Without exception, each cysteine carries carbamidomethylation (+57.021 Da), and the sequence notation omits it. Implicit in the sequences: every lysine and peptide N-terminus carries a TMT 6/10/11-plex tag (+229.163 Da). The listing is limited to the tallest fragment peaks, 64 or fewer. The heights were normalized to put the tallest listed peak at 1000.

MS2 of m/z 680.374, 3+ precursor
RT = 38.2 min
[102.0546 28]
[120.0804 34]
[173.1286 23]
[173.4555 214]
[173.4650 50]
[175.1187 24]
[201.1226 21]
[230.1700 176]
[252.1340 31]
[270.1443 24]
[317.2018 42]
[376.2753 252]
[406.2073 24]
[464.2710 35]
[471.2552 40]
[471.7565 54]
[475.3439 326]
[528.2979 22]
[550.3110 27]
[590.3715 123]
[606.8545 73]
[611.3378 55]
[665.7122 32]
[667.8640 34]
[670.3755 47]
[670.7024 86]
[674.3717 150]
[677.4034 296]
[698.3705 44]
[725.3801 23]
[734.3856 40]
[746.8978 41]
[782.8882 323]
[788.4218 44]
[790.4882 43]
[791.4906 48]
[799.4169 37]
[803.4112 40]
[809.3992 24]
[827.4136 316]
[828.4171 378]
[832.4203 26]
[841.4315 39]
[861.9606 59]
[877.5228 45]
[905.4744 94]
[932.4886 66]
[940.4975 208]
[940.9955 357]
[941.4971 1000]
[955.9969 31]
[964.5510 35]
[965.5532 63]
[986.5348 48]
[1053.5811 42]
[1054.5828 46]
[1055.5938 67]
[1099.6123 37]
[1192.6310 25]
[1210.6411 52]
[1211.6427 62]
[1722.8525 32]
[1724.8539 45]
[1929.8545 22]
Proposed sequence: no reliable match

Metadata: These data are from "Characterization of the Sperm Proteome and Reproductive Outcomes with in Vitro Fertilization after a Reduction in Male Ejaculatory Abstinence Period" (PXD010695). Species sampled: Homo sapiens. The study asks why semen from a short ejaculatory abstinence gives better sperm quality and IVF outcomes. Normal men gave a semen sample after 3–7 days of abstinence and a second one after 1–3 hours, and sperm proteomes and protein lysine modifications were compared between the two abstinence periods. Experimental condition: material: sperm from semen; clinical group: normal. Protein cleavage by trypsin. Note that the data were acquired on Orbitrap Fusion with HCD fragmentation.